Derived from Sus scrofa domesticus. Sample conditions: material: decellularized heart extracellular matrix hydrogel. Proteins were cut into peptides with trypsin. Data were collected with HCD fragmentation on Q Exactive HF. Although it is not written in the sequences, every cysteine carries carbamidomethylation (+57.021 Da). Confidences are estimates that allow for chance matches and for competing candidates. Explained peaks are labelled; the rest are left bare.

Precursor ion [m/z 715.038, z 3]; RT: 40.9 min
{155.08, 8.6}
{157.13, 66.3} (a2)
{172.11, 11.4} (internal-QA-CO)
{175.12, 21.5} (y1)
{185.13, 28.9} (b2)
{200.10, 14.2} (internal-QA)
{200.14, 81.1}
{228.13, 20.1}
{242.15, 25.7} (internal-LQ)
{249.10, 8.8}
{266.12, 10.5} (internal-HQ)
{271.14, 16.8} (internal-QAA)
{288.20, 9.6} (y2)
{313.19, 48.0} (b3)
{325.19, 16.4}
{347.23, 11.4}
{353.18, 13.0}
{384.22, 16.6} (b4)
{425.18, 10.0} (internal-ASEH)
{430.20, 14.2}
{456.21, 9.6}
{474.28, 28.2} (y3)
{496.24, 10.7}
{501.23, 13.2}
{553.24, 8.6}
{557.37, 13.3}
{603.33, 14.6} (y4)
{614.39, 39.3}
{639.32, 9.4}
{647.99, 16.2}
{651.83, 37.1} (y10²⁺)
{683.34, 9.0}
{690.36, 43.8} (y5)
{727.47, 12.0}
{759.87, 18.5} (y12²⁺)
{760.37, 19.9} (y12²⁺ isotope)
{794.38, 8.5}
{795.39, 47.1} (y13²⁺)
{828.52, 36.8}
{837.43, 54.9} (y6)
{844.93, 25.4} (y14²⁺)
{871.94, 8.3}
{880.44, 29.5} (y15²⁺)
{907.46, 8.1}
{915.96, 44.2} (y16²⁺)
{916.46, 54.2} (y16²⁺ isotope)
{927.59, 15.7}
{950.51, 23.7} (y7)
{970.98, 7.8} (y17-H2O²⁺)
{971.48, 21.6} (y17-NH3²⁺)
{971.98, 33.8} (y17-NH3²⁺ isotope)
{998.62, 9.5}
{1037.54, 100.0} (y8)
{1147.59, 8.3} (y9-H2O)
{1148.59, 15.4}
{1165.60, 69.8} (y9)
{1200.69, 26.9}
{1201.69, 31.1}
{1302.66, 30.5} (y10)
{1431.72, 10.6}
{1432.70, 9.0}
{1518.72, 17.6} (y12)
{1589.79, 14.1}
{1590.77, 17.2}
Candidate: ALQAAVASEHQSLFSEWLR [99%]
PTMs: none
Molecular formula: C96H147N27O29
Matched intensity: 66%
Bond coverage: 16 of 18
Precursor neutral mass: 2142.092 Da
Order not fixed by the main ion series: A1-L2, S8-E9